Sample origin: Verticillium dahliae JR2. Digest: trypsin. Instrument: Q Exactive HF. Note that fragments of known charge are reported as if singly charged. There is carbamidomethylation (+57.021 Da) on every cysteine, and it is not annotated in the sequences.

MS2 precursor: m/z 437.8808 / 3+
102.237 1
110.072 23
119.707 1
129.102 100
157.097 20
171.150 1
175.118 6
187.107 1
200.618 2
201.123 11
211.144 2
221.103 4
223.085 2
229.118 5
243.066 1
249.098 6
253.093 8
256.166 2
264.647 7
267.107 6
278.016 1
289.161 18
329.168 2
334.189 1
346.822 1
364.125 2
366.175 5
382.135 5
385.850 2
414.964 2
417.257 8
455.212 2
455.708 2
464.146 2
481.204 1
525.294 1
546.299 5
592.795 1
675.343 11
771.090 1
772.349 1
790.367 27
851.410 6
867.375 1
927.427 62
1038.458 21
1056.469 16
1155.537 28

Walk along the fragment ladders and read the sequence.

Given a precursor m/z of 437.8808 and a charge of 3+, the neutral mass equals 1310.621 Da.

y ions, from the C-terminus, starting at water plus a proton (19.018):
y1 175.118: +156.100 = R
y(n) 289.161: +114.043 = a mass that would fit N, or G + G
y(n) 417.257: +128.096 = K
y(n) 546.299: +129.042 = E
y(n) 675.343: +129.044 = E
y(n) 790.367: +115.024 = D
y(n) 927.427: +137.060 = H
y(n) 1056.469: +129.042 = E
y(n) 1155.537: +99.068 = V
The gap from the last y ion to the whole peptide (MH+) is 156.09, which corresponds to possibly R, or G + V

Series: b; read from: N-terminus; start: a proton (1.007):
b(n) 157.097: +156.090 = possibly R, or G + V
b(n) 256.166: +99.069 = V

That gives [gap 156.090]VEHDEEK[gap 114.043]R; these steps do not settle the rest.

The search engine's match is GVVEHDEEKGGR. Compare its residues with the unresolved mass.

The gap of 156.090 is GV, calculated 156.090.
The gap of 114.043 is GG, calculated 114.043.
Whole peptide: calculated 1310.621 Da, measured 1310.621.

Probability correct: 0.99
Annotation: 110.072 = imm. H, 129.102 = a(2), 157.097 = b(2), 175.118 = y(1), 200.618 = y(4)-NH3++, 201.123 = internal VE-CO, 229.118 = internal VE, 249.098 = internal EH-H2O, 253.093 = internal HD, 256.166 = b(3), 264.647 = y(5)-H2O++, 267.107 = internal EH, 289.161 = y(3), 329.168 = y(6)-H2O++, 364.125 = internal EHD-H2O, 366.175 = internal VEH, 382.135 = internal EHD, 385.850 = y(10)+++, 417.257 = y(4), 455.212 = y(8)-H2O++, 455.708 = y(8)-NH3++, 481.204 = internal VEHD, 546.299 = y(5), 675.343 = y(6), 790.367 = y(7), 927.427 = y(8), 1038.458 = y(9)-H2O, 1056.469 = y(9), 1155.537 = y(10)